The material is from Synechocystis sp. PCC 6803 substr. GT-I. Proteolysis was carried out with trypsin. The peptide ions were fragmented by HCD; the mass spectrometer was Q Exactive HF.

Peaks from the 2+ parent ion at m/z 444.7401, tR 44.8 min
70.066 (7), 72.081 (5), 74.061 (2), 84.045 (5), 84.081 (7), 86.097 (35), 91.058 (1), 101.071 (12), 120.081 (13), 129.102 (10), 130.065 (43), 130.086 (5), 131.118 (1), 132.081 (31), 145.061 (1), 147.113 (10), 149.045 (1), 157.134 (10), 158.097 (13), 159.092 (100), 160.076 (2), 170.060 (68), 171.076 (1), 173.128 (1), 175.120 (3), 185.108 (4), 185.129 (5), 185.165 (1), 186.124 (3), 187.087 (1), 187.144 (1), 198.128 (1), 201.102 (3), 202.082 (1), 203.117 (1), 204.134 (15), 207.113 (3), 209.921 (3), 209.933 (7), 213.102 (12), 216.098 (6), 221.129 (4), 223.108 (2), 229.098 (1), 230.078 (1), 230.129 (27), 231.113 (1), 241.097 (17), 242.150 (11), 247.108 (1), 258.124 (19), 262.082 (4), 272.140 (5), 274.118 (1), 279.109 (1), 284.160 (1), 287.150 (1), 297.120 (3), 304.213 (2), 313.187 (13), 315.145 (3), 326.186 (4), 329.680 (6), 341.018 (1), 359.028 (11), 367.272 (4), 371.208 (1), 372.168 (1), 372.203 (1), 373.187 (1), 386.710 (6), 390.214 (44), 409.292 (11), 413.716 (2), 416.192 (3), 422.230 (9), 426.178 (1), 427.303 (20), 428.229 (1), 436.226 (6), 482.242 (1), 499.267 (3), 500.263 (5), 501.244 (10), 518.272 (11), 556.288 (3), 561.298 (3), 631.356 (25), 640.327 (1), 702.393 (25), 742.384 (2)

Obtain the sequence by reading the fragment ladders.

With a charge of 2+, the precursor at m/z 444.7401 amounts to 887.466 Da as a neutral molecule.

y series, read from the C-terminus, starting from water plus a proton (19.018):
y1 147.113: +128.095 = K
y2 204.134: +57.021 = G
y3 390.214: +186.080 = W
y4 518.272: +128.058 = Q
y5 631.356: +113.084 = L/I
y6 702.393: +71.037 = A
Whole peptide (MH+) minus the last y ion: 186.08 = W

b series, reading in from the N-terminus, initial value a proton (1.007):
b2 258.124: +257.117 = a gap consistent with A + W, or E + Q
b3 371.208: +113.084 = L/I
b4 499.267: +128.059 = Q
The gap from the last b ion to the whole peptide (MH+, less water) is 371.20, which corresponds to an unresolved gap

matched_peptide = WALQWGK; calculated_mass = 887.465 Da. The masses do not tell L from I, so that choice is not read from the ladders.

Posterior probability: 99%
Annotation:
84.05	Imm-Q-NH3
84.08	Imm-K-NH3
86.10	Imm-L/I
101.07	Imm-Q
129.10	y1-H2O
130.09	y1-NH3
147.11	y1
157.13	AL-CO internal
159.09	Imm-W
185.13	AL internal
186.12	y2-H2O
204.13	y2
230.13	a2
242.15	LQ internal
258.12	b2
287.15	QW-CO internal
313.19	ALQ internal
315.15	QW internal
371.21	b3
372.17	QWG internal
372.20	y3-H2O
373.19	y3-NH3
390.21	y3
428.23	LQW internal
436.23	p-NH3++
482.24	b4-NH3
499.27	b4
500.26	y4-H2O
501.24	y4-NH3
518.27	y4
631.36	y5
702.39	y6